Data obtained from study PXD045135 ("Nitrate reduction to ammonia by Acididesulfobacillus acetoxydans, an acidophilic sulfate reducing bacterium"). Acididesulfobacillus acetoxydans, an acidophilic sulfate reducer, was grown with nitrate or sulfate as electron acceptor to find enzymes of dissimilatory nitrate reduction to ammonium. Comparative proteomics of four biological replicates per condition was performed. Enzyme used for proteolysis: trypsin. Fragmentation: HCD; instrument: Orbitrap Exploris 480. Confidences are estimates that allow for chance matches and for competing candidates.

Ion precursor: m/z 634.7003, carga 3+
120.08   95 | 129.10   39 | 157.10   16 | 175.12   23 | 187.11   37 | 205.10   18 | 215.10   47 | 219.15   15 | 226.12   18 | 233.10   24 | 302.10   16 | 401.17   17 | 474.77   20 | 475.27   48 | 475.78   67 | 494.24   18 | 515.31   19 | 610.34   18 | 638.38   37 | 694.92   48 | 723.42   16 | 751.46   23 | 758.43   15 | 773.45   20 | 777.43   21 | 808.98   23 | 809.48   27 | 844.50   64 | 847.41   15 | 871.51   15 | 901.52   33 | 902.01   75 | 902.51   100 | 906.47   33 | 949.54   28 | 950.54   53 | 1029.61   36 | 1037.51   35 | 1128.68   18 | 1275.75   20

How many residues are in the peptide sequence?
Number of residues: 16.

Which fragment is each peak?
  175.12 y1 +R
  773.45 y6
  901.52 y7 +Q
  1029.61 y8 +K
  515.31 y8++
  1128.68 y9 +V
  1275.75 y10 +F
  638.38 y10++
  694.92 y11++ +L
  751.46 y12++ +I
  808.98 y13++ +D
  844.50 y14++ +A
  902.01 y15++ +D
  215.10 b2 +VD
  401.17 b4 +AD
  187.11 a2
  302.10 internal DAD
  120.08 F immonium
  809.48 y13++ isotope
  902.51 y15++ isotope

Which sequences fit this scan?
{"VDADILFVKQVEEKIR": "confident"}
Probably co-isolated: TMMEGLIGFDR [z=2] - b2 233.10, y4 494.24, y7 777.43, y8 906.47, y9 1037.51